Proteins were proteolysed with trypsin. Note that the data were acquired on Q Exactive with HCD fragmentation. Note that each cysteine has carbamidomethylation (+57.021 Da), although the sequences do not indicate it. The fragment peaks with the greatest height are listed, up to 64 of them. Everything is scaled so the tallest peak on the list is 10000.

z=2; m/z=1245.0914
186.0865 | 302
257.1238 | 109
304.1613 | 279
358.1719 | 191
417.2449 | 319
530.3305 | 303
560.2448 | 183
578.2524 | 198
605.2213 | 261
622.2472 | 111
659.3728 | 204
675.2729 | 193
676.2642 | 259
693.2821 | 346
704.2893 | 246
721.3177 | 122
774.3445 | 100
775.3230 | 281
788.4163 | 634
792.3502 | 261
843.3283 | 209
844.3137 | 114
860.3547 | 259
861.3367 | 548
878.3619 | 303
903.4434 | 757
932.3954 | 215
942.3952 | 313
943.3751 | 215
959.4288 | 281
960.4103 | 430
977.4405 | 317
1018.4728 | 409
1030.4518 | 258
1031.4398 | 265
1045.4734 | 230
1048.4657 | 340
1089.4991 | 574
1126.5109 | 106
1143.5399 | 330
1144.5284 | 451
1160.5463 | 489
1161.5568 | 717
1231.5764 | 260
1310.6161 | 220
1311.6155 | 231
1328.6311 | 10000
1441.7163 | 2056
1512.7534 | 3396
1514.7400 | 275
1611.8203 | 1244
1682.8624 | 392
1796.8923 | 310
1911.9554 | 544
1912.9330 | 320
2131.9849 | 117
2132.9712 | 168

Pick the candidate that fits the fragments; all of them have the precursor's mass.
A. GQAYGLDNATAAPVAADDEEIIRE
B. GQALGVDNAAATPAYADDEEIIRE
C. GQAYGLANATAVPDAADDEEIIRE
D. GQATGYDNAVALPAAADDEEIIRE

D, which is GQATGYDNAVALPAAADDEEIIRE. A count of matched b and y ions gives 11 for A, 10 for B, 11 for C and 27 for D.

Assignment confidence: confident, 99%
Peak labels: b2 at 186.0865; b3 at 257.1238; y2 at 304.1613; b4 at 358.1719; y3 at 417.2449; y4 at 530.3305; b6-H2O at 560.2448; b6 at 578.2524; y5 at 659.3728; b7-H2O at 675.2729; b7-NH3 at 676.2642; b7 at 693.2821; y6 at 788.4163; b9-H2O at 860.3547; b9-NH3 at 861.3367; b9 at 878.3619; y7 at 903.4434; b10-H2O at 959.4288; b10-NH3 at 960.4103; b10 at 977.4405; y8 at 1018.4728; b11-H2O at 1030.4518; b11-NH3 at 1031.4398; b11 at 1048.4657; y9 at 1089.4991; b12-H2O at 1143.5399; b12-NH3 at 1144.5284; y10 at 1160.5463; b12 at 1161.5568; y11 at 1231.5764; y12-H2O at 1310.6161; b14-H2O at 1311.6155; y12 at 1328.6311; y13 at 1441.7163; y14 at 1512.7534; y15 at 1611.8203; y16 at 1682.8624; y17 at 1796.8923; y18 at 1911.9554; y20 at 2131.9849; y20 isotope at 2132.9712